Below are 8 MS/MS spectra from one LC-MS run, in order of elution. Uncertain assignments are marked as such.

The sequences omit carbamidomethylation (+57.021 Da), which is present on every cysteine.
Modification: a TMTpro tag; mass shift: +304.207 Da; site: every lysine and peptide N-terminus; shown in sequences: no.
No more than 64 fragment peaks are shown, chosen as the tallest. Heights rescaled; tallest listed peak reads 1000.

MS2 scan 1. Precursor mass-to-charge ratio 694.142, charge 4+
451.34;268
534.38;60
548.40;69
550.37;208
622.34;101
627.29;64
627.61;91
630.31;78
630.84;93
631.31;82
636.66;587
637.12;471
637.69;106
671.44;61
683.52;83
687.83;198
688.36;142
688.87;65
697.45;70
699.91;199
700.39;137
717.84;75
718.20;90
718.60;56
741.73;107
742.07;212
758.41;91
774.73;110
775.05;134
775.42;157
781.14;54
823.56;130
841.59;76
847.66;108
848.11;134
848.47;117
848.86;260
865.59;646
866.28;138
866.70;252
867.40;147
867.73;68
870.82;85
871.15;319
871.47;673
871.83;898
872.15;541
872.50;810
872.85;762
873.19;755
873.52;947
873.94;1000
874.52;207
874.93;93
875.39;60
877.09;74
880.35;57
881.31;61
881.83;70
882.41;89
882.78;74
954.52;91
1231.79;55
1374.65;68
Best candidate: unknown

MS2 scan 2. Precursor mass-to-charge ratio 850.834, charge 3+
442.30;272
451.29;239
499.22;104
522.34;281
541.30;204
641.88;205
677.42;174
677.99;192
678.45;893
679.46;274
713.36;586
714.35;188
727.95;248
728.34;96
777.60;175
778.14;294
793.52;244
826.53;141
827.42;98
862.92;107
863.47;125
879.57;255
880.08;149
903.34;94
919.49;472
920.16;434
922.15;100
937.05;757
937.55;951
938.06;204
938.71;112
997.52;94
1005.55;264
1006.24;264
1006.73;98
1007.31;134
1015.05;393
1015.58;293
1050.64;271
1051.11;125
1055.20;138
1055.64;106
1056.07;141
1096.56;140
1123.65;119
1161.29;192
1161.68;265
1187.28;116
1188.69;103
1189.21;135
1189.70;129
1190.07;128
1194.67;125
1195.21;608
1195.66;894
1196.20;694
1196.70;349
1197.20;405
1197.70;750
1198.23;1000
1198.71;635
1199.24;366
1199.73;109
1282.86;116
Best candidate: HVGDLGNVTAGKDGVAK
Probability: 99%
Order not fixed by the main ion series: G3-D4, G6-N7, G11-K12, G14-V15
Peaks accounted for:
451.29 y1 +K
522.34 y2 +A
678.45 y4 +GV
793.52 y5 +D
1282.86 y7 +GK
641.88 y7 2+
677.42 y8 2+ +A
727.95 y9 2+ +T
777.60 y10 2+ +V
863.47 y12 2+ +GN
919.49 y13 2+ +L
1005.55 y15 2+ +GD
1055.20 y16 2+ +V
442.30 b1 +H
541.30 b2 +V
713.36 b4 +GD
826.53 b5 +L
997.52 b7 +GN
499.22 b7 2+
1096.56 b8 +V
1197.70 b9 +T
879.57 b12 2+ +AGK
937.05 b13 2+ +D
1015.05 b15 2+ +GV
1050.64 b16 2+ +A
679.46 y4 13C
714.35 b4 13C

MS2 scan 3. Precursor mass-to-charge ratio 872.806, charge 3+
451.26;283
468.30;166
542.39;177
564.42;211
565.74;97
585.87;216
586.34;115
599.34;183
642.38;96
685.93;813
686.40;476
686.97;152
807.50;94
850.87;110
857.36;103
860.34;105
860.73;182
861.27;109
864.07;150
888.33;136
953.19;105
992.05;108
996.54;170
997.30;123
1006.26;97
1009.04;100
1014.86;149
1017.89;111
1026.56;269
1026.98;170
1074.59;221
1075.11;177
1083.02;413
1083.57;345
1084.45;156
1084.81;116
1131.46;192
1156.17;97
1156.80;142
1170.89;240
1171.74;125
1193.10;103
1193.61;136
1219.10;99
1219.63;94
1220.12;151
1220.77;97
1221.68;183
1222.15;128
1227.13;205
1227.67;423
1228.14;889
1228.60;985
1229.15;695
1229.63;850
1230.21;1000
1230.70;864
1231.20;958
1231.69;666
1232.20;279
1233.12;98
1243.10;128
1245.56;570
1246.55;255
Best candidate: unknown

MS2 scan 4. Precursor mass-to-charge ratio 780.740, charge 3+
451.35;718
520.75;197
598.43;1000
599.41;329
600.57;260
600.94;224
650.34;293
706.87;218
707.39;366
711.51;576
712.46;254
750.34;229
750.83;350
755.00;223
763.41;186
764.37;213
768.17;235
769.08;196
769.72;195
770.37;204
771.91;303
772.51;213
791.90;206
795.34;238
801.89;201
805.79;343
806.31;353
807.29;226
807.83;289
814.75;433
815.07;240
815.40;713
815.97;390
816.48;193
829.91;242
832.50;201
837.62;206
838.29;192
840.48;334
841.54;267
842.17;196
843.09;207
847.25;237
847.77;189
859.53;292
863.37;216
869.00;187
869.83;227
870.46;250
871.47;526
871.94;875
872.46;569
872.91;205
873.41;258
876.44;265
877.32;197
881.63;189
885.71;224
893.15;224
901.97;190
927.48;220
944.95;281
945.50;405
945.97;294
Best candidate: no confident match

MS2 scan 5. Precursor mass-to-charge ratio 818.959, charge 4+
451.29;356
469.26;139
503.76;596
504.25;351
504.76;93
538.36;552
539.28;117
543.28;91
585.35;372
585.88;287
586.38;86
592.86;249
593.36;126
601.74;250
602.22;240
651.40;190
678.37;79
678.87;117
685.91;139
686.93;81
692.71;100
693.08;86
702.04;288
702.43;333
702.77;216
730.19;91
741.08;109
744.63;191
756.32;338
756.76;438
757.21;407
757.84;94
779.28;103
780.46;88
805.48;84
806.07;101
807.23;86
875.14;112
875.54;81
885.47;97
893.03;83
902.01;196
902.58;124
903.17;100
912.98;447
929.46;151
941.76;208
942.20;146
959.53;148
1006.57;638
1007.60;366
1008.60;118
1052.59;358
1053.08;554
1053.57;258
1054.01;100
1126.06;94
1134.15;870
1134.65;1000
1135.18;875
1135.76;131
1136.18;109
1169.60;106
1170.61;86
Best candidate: LAPGTIVEVWKDNAYPEELSK selected as M+1
Probability: 90%
Order not fixed by the main ion series: L1-T5, V7-W10, N13-A14, P16-E18
Peaks accounted for:
451.29 y1 +K
538.36 y2 +S
651.40 y3 +L
1006.57 y6 +PEE
503.76 y6 2+
1169.60 y7 +Y
585.35 y7 2+
806.07 y15 3+
744.63 b5
685.91 b10 2+
902.01 b11 2+ +K
959.53 b12 2+ +D
1052.59 b14 2+ +NA
539.28 y2 13C
1007.60 y6 13C
1170.61 y7 13C

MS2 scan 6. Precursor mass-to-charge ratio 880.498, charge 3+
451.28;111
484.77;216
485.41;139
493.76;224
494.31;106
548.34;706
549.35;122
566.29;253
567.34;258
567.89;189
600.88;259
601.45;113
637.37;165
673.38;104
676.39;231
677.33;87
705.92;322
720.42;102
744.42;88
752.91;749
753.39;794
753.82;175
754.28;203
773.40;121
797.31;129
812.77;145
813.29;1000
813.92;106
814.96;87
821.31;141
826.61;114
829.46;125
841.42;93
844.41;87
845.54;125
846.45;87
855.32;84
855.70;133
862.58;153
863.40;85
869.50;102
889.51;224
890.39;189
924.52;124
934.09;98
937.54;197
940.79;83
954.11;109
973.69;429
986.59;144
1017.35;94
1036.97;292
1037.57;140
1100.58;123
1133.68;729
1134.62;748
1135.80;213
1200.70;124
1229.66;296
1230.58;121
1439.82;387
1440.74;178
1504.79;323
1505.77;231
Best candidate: unknown

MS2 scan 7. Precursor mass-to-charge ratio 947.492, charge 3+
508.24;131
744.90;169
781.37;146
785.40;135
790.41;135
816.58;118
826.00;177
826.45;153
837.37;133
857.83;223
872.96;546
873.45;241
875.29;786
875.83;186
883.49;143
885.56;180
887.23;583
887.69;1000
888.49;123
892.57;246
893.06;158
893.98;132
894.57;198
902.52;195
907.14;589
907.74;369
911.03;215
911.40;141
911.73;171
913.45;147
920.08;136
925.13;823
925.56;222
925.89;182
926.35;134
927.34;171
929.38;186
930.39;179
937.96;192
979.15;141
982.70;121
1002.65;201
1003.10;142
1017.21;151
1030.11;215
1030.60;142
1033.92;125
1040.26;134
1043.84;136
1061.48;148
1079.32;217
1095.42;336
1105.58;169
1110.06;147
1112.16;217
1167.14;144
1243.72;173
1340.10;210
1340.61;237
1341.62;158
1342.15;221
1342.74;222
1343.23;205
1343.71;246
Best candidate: none found

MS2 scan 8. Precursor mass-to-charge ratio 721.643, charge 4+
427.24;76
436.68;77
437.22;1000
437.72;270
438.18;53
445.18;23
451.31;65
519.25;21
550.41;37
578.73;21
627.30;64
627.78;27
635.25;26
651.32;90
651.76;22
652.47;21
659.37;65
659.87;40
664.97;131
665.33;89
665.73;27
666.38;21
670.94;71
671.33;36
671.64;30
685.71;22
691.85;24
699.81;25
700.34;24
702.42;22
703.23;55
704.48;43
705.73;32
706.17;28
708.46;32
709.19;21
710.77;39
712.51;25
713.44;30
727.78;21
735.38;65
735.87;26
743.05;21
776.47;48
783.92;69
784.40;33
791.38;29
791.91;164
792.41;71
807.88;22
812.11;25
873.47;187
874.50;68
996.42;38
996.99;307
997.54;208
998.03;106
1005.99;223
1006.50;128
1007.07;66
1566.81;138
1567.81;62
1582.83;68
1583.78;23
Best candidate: GTEAAGAM[Oxidation]FLEAIPMSIPPEVK
Probability: 90%
Order not fixed by the main ion series: G1-G6, A7-L10, A12-I13, P14-I17, P19-E20
Peaks accounted for:
451.31 y1 +K
550.41 y2 +V
776.47 y4 +PE
873.47 y5 +P
437.22 y5 2+
651.32 y9 2+
807.88 y12 2+ +EAI
791.38 b6
699.81 b11 2+
1582.83 b13 +AI
791.91 b13 2+
1005.99 b17 2+
445.18 b2-H2O
996.99 b17-H2O 2+
874.50 y5 13C
1583.78 b13 13C

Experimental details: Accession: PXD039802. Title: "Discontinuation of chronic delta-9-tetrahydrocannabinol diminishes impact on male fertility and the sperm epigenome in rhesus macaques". Source organism: Macaca mulatta. The digesting enzyme was trypsin. Instrument | Orbitrap Fusion. Fragment masses are of low resolution, good to about 0.5 m/z.